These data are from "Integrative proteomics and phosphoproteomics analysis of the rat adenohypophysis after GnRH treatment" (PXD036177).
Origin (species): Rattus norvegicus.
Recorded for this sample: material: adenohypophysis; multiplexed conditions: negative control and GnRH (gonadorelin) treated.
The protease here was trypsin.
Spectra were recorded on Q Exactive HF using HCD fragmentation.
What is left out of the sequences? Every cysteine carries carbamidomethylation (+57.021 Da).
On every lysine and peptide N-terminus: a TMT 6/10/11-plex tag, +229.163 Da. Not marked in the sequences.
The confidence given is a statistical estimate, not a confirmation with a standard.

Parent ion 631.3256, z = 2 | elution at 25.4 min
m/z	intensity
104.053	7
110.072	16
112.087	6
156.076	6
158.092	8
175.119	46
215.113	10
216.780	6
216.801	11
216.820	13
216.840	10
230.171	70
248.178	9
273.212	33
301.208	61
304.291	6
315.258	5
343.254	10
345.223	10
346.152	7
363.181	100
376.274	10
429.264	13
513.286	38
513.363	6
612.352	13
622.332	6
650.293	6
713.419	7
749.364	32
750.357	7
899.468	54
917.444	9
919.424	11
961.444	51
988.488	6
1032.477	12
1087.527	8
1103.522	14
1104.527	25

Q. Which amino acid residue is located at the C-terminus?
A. That is arginine (R).

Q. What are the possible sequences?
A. APDVTADMGR
P(correct): 99%
Alternative assignments: none close

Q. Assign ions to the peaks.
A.
m/z 104.053: M immonium
m/z 112.087: R-NH3 immonium
m/z 158.092: y1-NH3
m/z 175.119: y1
m/z 215.113: y2-NH3
m/z 230.171: tag ion
m/z 273.212: a1
m/z 301.208: b1
m/z 346.152: y3-NH3
m/z 363.181: y3
m/z 513.286: b3
m/z 612.352: b4
m/z 650.293: y6
m/z 749.364: y7
m/z 899.468: b7
m/z 961.444: y9
m/z 1087.527: b9

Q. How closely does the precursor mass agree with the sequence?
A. The mass error is +2.5 ppm, as the calculated m/z is 631.3240.

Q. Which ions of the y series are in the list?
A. y1, y3, y6, y7 and y9.